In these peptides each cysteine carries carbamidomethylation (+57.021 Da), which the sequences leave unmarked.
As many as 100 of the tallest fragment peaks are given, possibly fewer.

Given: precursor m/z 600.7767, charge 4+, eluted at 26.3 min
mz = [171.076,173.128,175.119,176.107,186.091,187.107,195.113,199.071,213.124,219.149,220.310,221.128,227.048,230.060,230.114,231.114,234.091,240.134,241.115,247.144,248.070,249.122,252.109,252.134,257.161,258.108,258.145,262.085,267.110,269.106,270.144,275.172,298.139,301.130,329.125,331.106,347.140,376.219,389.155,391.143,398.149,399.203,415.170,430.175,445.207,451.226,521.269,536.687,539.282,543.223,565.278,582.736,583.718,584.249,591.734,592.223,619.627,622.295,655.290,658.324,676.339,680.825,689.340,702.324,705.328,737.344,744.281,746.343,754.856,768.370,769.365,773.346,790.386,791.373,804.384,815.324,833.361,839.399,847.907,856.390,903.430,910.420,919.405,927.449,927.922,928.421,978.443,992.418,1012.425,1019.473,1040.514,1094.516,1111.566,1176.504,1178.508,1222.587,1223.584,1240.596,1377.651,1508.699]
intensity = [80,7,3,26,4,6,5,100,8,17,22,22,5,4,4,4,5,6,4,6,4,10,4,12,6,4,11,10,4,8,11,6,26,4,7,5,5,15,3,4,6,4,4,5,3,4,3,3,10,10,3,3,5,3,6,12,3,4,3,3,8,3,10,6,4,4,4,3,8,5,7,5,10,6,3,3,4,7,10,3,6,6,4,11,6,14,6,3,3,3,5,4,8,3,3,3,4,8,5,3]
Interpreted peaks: 275.17 = y2, 376.22 = y3, 539.28 = y4, 270.14 = y4^2, 676.34 = y5, 790.39 = y6, 927.45 = y7, 1040.51 = y8, 1111.57 = y9, 1240.60 = y10, 1377.65 = y11, 689.34 = y11^2, 1508.70 = y12, 754.86 = y12^2, 804.38 = y13^2, 847.91 = y14^2, 927.92 = y15^2, 978.44 = y16^2, 199.07 = b2, 298.14 = b3, 445.21 = b4, 257.16 = y2-18, 258.15 = y2-17, 521.27 = y4-18, 658.32 = y5-18, 773.35 = y6-17, 910.42 = y7-17, 1222.59 = y10-18, 1223.58 = y10-17, 680.83 = y11-17^2, 746.34 = y12-17^2, 839.40 = y14-17^2, 919.41 = y15-17^2, 171.08 = a2, 187.11 = internal SV, 219.15 = internal VF-28, 221.13 = internal FT-28, 230.06 = internal CS-18, 230.11 = internal TQ, 231.11 = internal VM, 234.09 = internal TC-28, 247.14 = internal VF, 248.07 = internal CS, 249.12 = internal FT, 252.11 = internal HN, 262.09 = internal TC, 267.11 = internal HE, 269.11 = internal MH, 301.13 = internal HY, 329.13 = internal CSV-18, 347.14 = internal CSV, 398.15 = internal MHE, 415.17 = internal NHY, 451.23 = internal HEAL
Putative peptide: [Delta:H(2)C(2)]-GDVFTCSVMHEALHNHYTQK
How sure: good
Other possibilities: none close
Modified residues: an acetaldehyde adduct on the N-terminus
Matched intensity: 67%
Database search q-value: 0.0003
Neutral mass: 2399.078 Da
Stretches of unproven order: G1-D2, Q19-K20

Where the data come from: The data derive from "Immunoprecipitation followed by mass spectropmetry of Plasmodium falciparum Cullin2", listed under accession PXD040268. Organism: Plasmodium falciparum 3D7. Saponin-isolated parasites lysed in NP-40 buffer, anti-HA immunoprecipitation with protein A/G beads, SDS elution, in-gel stacking, trypsin digestion; LC-MS/MS on Q Exactive HF with HCD fragmentation. Experimental condition: material: asexual blood-stage parasites (saponin-isolated); extract: anti-HA immunoprecipitate. Proteolytic enzyme: trypsin. Note that the data were acquired on Q Exactive HF with HCD fragmentation.